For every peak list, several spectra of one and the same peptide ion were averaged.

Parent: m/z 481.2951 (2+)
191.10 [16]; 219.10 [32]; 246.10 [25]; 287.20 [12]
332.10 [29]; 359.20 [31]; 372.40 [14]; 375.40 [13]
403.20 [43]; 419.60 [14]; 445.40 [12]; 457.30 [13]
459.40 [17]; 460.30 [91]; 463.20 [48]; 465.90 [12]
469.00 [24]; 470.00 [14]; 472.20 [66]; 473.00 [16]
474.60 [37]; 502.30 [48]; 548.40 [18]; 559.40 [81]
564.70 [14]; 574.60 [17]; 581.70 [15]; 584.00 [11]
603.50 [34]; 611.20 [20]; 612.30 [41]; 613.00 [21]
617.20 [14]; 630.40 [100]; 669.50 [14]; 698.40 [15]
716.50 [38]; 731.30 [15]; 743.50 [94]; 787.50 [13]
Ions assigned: 630.40: y6, 743.50: y7, 460.30: y4, 559.40: y5, 472.20: p-H2O^2, 502.30: b5, 403.20: b4, 716.50: b7, 603.50: b6, 219.10: b2, 359.20: y3, 332.10: b3, 246.10: y2, 191.10: a2, 698.40: b7-H2O, 372.40: y7^2, 787.50: b8
Proposed sequence: AFLAVTLAR [99%]
Elemental formula: C45H76N12O11 | Cleavages seen: 7 of 8 | Order not shown by the fragments: A1-F2

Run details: Species sampled: Schizosaccharomyces pombe. The fragmentation method was CID. MS2 resolution: low (0.5 m/z tolerance).